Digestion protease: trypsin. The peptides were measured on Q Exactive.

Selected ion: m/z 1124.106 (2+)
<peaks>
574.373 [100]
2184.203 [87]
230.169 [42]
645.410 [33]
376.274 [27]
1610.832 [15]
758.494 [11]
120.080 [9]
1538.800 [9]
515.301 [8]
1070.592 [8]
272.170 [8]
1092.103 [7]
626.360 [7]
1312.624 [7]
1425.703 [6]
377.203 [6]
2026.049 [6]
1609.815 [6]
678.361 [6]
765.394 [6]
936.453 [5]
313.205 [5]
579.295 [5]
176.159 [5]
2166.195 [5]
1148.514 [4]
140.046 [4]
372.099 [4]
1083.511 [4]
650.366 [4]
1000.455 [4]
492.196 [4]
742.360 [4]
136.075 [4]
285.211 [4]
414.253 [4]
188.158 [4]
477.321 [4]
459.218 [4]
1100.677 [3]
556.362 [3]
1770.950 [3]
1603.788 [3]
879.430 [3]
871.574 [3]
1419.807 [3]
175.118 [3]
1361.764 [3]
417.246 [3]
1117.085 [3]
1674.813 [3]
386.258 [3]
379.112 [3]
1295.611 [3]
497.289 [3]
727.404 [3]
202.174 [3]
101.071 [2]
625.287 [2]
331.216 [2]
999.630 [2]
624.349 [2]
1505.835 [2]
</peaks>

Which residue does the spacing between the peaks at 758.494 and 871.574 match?
A difference of 113.080 is observed; it matches leucine or isoleucine (L/I), residue mass 113.084.

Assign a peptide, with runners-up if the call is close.
(+229.16)-M(+15.99)TTYSGGGFTQLLAPTK(+229.16), probability 0.99

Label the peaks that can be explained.
376.274 y1
477.321 y2
574.373 y3
645.410 y4
758.494 y5
871.574 y6
999.630 y7
1100.677 y8
1505.835 y13
377.203 b1
579.295 b3
742.360 b4
1000.455 b8
556.362 y3-H2O
414.253 b2-CH4SO
515.301 b3-CH4SO
678.361 b4-CH4SO
765.394 b5-CH4SO
879.430 b7-CH4SO
936.453 b8-CH4SO
1312.624 b11-CH4SO
1538.800 b13-CH4SO
1092.103 precursor-CH4SO^2
101.071 immonium Q
120.080 immonium F
136.075 immonium Y
230.169 intact tag

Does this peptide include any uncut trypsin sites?
None present.

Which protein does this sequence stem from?
EF-hand domain-containing protein (NEMVEDRAFT_v1g160849, A7RN85), residues 279 to 295.

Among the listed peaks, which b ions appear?
b1, b3, b4 and b8.

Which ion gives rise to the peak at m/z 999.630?
The peak at m/z 999.630 belongs to y7, i.e. the last 7 residues (QLLAPTK), charge 1+.